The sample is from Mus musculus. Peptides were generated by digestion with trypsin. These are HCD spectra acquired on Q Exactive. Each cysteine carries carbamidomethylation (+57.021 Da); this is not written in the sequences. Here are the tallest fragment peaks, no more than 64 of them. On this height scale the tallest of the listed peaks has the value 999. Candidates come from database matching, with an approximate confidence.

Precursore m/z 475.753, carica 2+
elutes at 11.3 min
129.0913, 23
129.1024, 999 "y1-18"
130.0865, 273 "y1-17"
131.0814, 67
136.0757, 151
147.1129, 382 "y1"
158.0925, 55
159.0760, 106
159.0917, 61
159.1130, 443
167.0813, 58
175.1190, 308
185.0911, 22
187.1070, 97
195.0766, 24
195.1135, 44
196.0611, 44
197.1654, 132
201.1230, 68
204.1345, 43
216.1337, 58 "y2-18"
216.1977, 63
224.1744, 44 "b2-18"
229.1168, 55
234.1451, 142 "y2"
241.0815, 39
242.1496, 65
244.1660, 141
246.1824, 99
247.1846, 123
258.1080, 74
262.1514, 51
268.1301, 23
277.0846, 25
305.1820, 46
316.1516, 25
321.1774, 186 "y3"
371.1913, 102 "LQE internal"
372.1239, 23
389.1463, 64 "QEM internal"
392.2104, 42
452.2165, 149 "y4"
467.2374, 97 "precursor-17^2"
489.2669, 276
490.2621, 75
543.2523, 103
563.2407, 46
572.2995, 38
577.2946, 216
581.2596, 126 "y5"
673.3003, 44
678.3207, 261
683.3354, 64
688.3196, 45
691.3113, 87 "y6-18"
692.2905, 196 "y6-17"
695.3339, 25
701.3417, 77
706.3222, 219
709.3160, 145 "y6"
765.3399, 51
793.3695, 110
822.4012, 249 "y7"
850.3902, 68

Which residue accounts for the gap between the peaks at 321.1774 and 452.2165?
The step is 131.0391; methionine (M) has residue mass 131.0405 and matches it.

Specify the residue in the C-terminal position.
Lysine, i.e. K.

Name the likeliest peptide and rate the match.
KLQEMSSK (firm)